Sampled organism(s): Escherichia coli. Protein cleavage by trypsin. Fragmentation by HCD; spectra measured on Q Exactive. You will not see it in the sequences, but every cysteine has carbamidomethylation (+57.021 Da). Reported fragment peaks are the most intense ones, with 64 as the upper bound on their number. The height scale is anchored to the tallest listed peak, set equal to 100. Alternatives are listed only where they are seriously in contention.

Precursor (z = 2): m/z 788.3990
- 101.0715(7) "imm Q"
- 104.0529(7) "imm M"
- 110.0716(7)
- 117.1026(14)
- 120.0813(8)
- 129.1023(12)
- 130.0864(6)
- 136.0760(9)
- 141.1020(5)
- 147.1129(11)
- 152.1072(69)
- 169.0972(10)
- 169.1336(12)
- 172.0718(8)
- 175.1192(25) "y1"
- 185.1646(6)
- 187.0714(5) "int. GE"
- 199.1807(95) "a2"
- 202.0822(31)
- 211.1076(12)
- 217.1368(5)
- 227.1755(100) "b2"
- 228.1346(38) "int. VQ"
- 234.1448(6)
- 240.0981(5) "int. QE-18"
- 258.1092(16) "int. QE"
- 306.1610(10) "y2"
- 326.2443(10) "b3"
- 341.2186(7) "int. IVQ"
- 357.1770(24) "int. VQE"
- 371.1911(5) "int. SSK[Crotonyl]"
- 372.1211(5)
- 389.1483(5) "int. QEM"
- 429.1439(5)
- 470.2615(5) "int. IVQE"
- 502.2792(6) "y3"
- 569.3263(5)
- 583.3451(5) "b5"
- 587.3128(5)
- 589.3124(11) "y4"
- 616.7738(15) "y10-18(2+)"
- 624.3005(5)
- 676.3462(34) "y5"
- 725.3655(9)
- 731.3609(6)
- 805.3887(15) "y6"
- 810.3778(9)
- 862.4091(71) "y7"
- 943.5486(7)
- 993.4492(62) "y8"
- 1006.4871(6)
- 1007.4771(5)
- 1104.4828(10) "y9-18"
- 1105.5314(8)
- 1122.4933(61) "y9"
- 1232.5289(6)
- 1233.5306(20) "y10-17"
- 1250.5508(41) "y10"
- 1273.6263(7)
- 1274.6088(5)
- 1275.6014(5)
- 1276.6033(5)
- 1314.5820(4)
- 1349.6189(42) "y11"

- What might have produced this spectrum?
  IIVQEMGESSK[Crotonyl]MR
Chance of being right: 0.99
Other contenders: none

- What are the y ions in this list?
  y1, y2, y3, y4, y5, y6, y7, y8, y9, y10 and y11.

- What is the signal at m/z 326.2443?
  The m/z 326.2443 peak is b3, meaning the first 3 residues (IIV), charge 1+.